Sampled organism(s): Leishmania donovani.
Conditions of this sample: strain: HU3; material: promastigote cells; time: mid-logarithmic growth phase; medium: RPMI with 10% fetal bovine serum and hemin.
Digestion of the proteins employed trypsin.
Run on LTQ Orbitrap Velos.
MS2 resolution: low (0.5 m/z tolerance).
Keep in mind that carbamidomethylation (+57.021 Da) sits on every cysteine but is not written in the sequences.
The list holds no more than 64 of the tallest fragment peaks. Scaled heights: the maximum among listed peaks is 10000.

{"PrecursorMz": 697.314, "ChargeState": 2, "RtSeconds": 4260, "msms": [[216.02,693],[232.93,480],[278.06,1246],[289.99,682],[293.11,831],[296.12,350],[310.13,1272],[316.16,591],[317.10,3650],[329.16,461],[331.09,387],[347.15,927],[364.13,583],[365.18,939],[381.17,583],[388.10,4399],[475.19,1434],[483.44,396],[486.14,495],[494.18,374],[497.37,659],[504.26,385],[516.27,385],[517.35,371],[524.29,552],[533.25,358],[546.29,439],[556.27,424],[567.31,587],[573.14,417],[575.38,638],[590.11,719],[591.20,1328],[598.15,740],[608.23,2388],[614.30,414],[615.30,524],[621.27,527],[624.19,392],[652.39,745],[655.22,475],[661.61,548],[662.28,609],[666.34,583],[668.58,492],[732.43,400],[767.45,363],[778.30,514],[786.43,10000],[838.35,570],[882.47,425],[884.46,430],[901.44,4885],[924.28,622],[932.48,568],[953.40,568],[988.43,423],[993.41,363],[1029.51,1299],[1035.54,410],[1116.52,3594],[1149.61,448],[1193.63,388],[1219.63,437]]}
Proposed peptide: YNSQDPNWVDR
Confidence: confident, 99%
Other candidates: none
Mods: none; Elemental formula: C60H84N18O21; Calculated mass: 1392.6058 Da; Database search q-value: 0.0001
Fragment assignments: b2 278.06, b3-H2O 347.15, b3 365.18, b4-H2O 475.19, y4 575.38, b5-NH3 591.20, b5 608.23, y6 786.43, y7-NH3 884.46, y7 901.44, b8-NH3 988.43, y8 1029.51, y9 1116.52, b10 1219.63